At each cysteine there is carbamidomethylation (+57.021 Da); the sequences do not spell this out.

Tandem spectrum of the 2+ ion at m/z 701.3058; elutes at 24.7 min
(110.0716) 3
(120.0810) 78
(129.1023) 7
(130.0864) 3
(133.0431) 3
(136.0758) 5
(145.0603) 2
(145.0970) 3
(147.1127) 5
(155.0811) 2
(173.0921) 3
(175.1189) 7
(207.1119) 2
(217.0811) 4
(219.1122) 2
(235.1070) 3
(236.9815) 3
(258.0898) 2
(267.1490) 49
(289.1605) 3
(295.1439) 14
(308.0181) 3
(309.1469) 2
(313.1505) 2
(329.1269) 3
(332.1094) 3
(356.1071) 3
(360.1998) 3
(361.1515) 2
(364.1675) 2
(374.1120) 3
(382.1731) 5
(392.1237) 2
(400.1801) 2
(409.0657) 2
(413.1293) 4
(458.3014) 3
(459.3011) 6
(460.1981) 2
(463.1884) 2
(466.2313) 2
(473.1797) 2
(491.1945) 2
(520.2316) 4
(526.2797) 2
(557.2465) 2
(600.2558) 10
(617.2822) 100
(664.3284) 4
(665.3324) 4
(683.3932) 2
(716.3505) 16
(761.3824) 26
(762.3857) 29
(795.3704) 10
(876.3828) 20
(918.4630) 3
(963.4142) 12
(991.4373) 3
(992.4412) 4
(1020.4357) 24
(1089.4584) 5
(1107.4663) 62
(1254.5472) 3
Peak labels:
- 175.1189: y1
- 289.1605: y2
- 360.1998: y3
- 520.2316: y4
- 617.2822: y5
- 716.3505: y6
- 876.3828: y7
- 963.4142: y8
- 1020.4357: y9
- 1107.4663: y10
- 295.1439: b2
- 382.1731: b3
- 600.2558: y5-NH3
- 1089.4584: y10-H2O
- 364.1675: b3-H2O
- 267.1490: a2
- 145.0603: internal SG
- 207.1119: internal FS-CO
- 235.1070: internal FS
- 258.0898: internal PC
- 329.1269: internal PCA
- 392.1237: internal SGSC
- 120.0810: imm. F
- 133.0431: imm. C(cam)
Candidate sequences: {"FFSGSCVPCANR": 0.99}
Modifications: only the fixed ones; Formula: C59H88N18O18S2; Bonds covered: 10 of 11; Precursor neutral mass: 1400.597 Da; Residues the ladder does not order: none

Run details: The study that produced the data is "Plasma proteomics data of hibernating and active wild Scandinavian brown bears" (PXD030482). The sample under study is from Ursus arctos arctos. EDTA plasma denatured with deoxycholate, reduced, alkylated, 50K MWCO filtration, permeate trypsin digested, StageTip desalted; nanoLC (C18, 60 min gradient) Q Exactive HF, data-dependent top-20 HCD, positive mode. Digest: trypsin. Recorded with HCD fragmentation (instrument: Q Exactive HF).